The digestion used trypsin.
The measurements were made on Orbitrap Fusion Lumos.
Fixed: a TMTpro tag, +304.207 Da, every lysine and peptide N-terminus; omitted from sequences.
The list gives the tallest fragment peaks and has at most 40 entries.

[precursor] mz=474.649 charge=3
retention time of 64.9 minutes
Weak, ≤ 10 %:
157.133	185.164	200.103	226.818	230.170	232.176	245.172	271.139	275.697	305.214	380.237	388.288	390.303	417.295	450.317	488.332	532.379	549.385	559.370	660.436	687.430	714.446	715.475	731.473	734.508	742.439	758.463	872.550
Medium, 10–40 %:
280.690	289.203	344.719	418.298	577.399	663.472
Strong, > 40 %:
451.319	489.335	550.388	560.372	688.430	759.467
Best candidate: IAAQALVK 99%
Calculated mass: 1420.9263 Da
Matched intensity: 80%
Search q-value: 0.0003
Precursor neutral mass: 1420.925 Da
Ion assignments:
- int(AQ), 200.10
- int(AAQ), 271.14
- y2++, 275.70
- tag ion, 305.21
- a1, 390.30
- b1, 418.30
- y1, 451.32
- b2, 489.34
- a3, 532.38
- y2, 550.39
- b3, 560.37
- a4, 660.44
- y3, 663.47
- b4, 688.43
- a5, 731.47
- y4, 734.51
- b5-NH3, 742.44
- b5, 759.47
- b6, 872.55